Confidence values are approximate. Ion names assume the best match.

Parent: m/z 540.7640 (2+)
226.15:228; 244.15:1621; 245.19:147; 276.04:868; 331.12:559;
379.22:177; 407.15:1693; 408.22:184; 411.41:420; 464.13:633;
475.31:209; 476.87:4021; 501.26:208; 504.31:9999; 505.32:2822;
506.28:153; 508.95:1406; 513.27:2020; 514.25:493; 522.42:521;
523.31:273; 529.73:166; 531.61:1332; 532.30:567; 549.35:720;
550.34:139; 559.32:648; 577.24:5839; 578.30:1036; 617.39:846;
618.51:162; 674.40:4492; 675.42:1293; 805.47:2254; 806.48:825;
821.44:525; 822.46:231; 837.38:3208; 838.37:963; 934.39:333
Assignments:
m/z 226.15: y2-H2O+
m/z 244.15: y2+
m/z 276.04: b3+
m/z 407.15: b4+ or y3+
m/z 464.13: b5+
m/z 476.87: y8++
m/z 504.31: y4+
m/z 505.32: y4+ 13C
m/z 531.61: precursor-H2O++
m/z 549.35: a6+
m/z 559.32: b6-H2O+
m/z 577.24: b6+
m/z 578.30: b6+ 13C
m/z 617.39: y5+
m/z 618.51: y5+ 13C
m/z 674.40: y6+
m/z 675.42: y6+ 13C
m/z 805.47: y7+
m/z 806.48: y7+ 13C
m/z 837.38: b8+
m/z 838.37: b8+ 13C
m/z 934.39: b9+
Assignment: AGM[+15.9949]MGIPYPK
Assignment confidence: moderate
Not ruled out: AGMM[+15.9949]GIPYPK [very weak]
The site of the modification is ambiguous.
Protein: Butyryl-CoA dehydrogenase (bcd2, Q18AQ1)
Position in protein: 47-56
Measured neutral mass: 1079.513 Da

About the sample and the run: Sample species: Clostridioides difficile 630. Sample details: strain: 630Δerm; material: cells; extract: cytosolic protein fraction; medium: brain heart infusion (BHI) complex medium; time: late exponential phase; internal standard: 15N-labelled cells grown on 15N-CDCM. Enzyme used for proteolysis: trypsin. Fragmentation: CID; instrument: LTQ Orbitrap Velos. Low-resolution MS/MS; allow 0.5 m/z on fragment masses.